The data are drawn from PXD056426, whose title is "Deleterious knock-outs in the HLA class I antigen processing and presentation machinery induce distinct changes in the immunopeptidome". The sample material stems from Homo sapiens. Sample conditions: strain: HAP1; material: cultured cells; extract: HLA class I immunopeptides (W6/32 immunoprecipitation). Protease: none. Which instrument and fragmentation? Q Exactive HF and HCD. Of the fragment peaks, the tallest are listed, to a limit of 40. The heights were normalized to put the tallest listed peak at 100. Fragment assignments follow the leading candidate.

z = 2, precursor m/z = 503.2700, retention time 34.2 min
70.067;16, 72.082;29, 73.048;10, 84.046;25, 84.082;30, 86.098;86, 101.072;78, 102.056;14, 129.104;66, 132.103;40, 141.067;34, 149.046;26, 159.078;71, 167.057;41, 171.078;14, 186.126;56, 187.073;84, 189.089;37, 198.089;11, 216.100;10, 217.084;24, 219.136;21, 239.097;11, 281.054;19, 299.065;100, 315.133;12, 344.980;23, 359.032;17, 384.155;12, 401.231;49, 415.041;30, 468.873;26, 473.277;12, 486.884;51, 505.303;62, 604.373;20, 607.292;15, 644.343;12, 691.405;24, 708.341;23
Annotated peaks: 72.082 is immonium V | 84.046 is immonium E-H2O | 84.082 is immonium K-NH3 | 86.098 is immonium L/I | 101.072 is immonium Q | 102.056 is immonium E | 132.103 is y1 | 159.078 is a2 | 187.073 is b2 | 219.136 is y2 | 315.133 is b3 | 384.155 is b4-H2O | 401.231 is y8-H2O²⁺ | 505.303 is y5 | 604.373 is y6 | 691.405 is y7
ID: GEQSVGKTSL
How sure: 0.75
Other candidates: GEQSVGKTSI, probability 0.20
The sequence fits with Ile and with Leu.
Neutral mass: 1004.525 Da